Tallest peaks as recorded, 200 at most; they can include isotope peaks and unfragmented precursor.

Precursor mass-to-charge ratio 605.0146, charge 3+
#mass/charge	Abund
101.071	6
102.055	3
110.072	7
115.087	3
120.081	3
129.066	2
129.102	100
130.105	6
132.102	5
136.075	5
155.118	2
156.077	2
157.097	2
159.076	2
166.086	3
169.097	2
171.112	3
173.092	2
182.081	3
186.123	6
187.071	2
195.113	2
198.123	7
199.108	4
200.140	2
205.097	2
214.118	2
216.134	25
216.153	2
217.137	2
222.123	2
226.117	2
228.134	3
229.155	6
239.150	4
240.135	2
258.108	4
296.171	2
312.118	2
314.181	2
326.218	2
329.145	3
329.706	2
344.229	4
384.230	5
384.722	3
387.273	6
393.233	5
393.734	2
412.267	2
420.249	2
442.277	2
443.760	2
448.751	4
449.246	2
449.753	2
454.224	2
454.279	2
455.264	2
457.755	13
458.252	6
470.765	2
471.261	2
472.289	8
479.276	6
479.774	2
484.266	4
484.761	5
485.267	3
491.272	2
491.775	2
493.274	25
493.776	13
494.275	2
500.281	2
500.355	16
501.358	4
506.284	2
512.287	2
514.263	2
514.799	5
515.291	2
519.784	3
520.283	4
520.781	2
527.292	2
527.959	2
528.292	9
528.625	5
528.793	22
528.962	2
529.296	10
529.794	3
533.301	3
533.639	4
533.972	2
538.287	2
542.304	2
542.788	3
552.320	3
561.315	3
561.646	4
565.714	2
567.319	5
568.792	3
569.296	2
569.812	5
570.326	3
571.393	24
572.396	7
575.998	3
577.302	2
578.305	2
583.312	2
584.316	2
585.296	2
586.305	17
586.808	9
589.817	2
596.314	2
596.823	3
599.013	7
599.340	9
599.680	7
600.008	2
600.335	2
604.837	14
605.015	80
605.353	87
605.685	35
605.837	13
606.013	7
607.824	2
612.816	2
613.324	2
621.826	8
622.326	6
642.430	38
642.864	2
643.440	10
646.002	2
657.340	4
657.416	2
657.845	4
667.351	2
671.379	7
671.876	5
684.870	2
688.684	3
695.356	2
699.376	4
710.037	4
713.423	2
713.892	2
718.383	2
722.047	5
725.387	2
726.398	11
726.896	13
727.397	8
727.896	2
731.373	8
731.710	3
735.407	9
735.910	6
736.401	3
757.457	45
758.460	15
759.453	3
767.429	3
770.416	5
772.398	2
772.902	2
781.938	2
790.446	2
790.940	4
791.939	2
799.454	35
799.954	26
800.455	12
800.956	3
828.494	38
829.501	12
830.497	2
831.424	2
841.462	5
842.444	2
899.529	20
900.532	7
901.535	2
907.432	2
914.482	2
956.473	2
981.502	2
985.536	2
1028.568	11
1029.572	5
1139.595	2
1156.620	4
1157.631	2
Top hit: SKKQGKQEAADAALRVL
Probability: 99%
Elemental formula: C77H137N25O25
Monoisotopic mass: 1812.0217 Da
Precursor error: +0.1 ppm
Intensity explained: 70%
Bond coverage: 14 of 16
From protein: Double-stranded RNA-specific adenosine deaminase (ADAR, P55265)
Taxon: Homo sapiens
Measured neutral mass: 1812.022 Da
Peak labels: 101.071 is imm Q, 102.055 is imm E, 132.102 is y1, 159.076 is int. AD-CO, 186.123 is int. GK, 187.071 is int. AD, 198.123 is b2-H2O, 199.108 is b2-NH3, 216.134 is b2, 217.137 is b2 iso1, 228.134 is b4-NH3++, 258.108 is int. QE, 314.181 is int. KQG, 326.218 is b3-H2O, 329.145 is int. QEA, 344.229 is b3, 384.230 is b7-H2O++, 384.722 is b7-NH3++, 387.273 is y3, 393.233 is b7++, 393.734 is b7++ iso1, 412.267 is int. AALR, 442.277 is int. KKQG, 448.751 is b8-H2O++, 449.246 is b8-NH3++, 449.753 is b8-NH3++ iso1, 454.279 is b4-H2O, 455.264 is b4-NH3, 457.755 is b8++, 472.289 is b4, 484.266 is b9-H2O++, 484.761 is b9-NH3++, 485.267 is b9-NH3++ iso1, 493.274 is b9++, 493.776 is b9++ iso1, 494.275 is b9++ iso2, 500.355 is y4, 501.358 is y4 iso1, 512.287 is b5-NH3, 519.784 is b10-H2O++, 520.283 is b10-NH3++, 520.781 is b10-NH3++ iso1, 528.793 is b10++, 529.296 is b10++ iso1, 529.794 is b10++ iso2, 533.301 is y15+++, 533.639 is y15+++ iso1, 533.972 is y15+++ iso2, 569.812 is y11-H2O++, 571.393 is y5, 572.396 is y5 iso1, 577.302 is b11-H2O++, 586.305 is b11++, 586.808 is b11++ iso1, 599.013 is precursor-H2O+++, 599.340 is precursor-NH3+++, 599.680 is precursor-NH3+++ iso1, 605.015 is precursor+++, 605.353 is precursor+++ iso1, 605.685 is precursor+++ iso2, 612.816 is b12-H2O++, 621.826 is b12++, 622.326 is b12++ iso1, 642.430 is y6, 642.864 is y12++, 657.340 is b13++, 657.845 is b13++ iso1, 671.379 is y13++, 671.876 is y13++ iso1, 713.892 is b14++, 726.398 is y14-H2O++, 726.896 is y14-NH3++, 727.397 is y14-NH3++ iso1, 727.896 is y14-NH3++ iso2, 735.407 is y14++, 735.910 is y14++ iso1, 757.457 is y7, 758.460 is y7 iso1, 790.446 is y15-H2O++, 790.940 is y15-NH3++, 799.454 is y15++, 799.954 is y15++ iso1, 800.455 is y15++ iso2, 800.956 is y15++ iso3, 828.494 is y8, 829.501 is y8 iso1, 830.497 is y8 iso2, 841.462 is b16++, 899.529 is y9, 900.532 is y9 iso1, 901.535 is y9 iso2, 985.536 is b9, 1028.568 is y10, 1029.572 is y10 iso1, 1139.595 is y11-NH3, 1156.620 is y11, 1157.631 is y11 iso1

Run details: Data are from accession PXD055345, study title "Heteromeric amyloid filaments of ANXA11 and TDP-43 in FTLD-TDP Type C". The sample originates from Homo sapiens. Proteins were proteolysed with chymotrypsin. The spectra come from Q Exactive Plus, and fragmentation was by HCD.